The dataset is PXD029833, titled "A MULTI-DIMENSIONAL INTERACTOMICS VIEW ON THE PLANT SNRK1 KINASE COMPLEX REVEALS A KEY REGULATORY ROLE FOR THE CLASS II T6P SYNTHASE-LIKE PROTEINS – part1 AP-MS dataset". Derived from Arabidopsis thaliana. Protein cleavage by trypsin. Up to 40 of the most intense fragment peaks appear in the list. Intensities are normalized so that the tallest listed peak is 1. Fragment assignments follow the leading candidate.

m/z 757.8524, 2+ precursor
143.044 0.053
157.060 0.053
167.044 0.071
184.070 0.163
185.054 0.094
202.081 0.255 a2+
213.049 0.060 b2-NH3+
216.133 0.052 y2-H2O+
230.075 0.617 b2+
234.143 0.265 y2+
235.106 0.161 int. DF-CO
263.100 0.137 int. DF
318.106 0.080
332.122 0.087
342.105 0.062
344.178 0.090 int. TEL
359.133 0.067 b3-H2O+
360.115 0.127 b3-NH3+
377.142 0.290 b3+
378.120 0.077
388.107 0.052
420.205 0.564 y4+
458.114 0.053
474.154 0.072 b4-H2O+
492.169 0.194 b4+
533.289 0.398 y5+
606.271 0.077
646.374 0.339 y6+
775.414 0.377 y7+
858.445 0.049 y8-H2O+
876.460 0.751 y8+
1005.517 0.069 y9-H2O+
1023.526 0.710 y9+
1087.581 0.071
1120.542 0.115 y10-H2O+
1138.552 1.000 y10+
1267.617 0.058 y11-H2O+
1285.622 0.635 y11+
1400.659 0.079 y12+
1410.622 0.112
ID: NDFDFTELLGESK (prob. 99%)
Modifications: none
Calculated monoisotopic mass: 1513.6937 Da
Precursor mass error: -2.2 ppm
Stretches of unproven order: G10-E11, S12-K13